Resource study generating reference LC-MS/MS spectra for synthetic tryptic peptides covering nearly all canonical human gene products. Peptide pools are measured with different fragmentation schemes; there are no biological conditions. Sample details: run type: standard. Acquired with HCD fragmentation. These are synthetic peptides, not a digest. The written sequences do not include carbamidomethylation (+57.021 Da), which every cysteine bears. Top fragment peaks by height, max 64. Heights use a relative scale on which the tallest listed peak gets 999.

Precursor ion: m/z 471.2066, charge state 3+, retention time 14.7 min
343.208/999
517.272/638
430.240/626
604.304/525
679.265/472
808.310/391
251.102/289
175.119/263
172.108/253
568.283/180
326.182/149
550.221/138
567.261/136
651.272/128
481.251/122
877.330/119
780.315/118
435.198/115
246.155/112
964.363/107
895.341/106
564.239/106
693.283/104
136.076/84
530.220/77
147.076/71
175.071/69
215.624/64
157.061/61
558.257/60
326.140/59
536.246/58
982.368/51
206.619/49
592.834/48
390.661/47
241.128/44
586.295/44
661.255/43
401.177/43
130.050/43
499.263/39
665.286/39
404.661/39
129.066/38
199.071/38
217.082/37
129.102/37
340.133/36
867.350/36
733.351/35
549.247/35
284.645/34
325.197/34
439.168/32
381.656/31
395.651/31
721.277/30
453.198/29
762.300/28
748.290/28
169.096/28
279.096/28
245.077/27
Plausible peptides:
1. DYRDEESSSPAR (confident, 99%)
Chemical formula: C56H86N18O25; Mass error: -2.2 ppm; Explained intensity: 87%; Bond coverage: 10 of 11; Stretches of unproven order: D1-Y2
Peak identities:
175.119,y1+
246.155,y2+
343.208,y3+
172.108,y3++
430.240,y4+
215.624,y4++
517.272,y5+
604.304,y6+
733.351,y7+
567.261,y10++
279.096,b2+
435.198,b3+
550.221,b4+
679.265,b5+
340.133,b5++
808.310,b6+
404.661,b6++
895.341,b7+
982.368,b8+
325.197,y3-H2O+
326.182,y3-NH3+
206.619,y4-H2O++
499.263,y5-H2O+
586.295,y6-H2O+
558.257,y10-H2O++
661.255,b5-H2O+
395.651,b6-H2O++
877.330,b7-H2O+
439.168,b7-H2O++
964.363,b8-H2O+
251.102,a2+
651.272,a5+
780.315,a6+
867.350,a7+
147.076,internal-SS-CO
157.061,internal-SS-H2O
169.096,internal-PA
175.071,internal-SS
199.071,internal-ES-H2O
217.082,internal-ES
245.077,internal-DE
401.177,internal-RDE
530.220,internal-RDEE
564.239,internal-YRDE
136.076,immonium Y